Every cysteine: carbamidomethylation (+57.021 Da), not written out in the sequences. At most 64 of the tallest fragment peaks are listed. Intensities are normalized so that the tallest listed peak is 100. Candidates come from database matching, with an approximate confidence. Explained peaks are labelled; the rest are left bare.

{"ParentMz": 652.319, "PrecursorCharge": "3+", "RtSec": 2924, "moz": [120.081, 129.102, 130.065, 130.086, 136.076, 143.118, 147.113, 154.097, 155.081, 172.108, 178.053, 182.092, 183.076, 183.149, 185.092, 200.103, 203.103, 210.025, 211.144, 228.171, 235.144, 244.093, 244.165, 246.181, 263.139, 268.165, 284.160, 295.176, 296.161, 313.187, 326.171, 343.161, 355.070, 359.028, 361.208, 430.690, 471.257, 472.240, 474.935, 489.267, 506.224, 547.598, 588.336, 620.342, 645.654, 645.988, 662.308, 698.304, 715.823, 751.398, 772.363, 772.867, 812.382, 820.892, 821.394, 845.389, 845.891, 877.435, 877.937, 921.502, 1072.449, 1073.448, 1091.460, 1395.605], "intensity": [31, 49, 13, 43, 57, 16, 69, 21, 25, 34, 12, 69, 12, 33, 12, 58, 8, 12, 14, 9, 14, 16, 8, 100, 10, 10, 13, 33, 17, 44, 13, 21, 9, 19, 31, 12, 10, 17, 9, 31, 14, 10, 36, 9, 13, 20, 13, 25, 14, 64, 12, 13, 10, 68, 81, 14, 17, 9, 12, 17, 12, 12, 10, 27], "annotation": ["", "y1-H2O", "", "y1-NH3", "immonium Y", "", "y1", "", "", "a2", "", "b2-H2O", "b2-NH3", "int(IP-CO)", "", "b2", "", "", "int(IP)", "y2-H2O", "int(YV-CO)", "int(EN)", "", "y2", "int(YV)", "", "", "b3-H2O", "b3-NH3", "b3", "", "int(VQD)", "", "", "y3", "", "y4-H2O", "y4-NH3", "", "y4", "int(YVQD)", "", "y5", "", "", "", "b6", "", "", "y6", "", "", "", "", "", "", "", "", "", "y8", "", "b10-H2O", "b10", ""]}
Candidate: QAIPLDENEGIYVQDVK + an aluminium ion in place of three protons (+23.958 Da) (site open) [90%]

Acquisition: This one is from Homo sapiens. Sample details: material: oocyte (single cell); time: metaphase II; treatment: in vivo maturation. Digestion was done with trypsin. Instrument used: Q Exactive HF. Fragmentation used: HCD.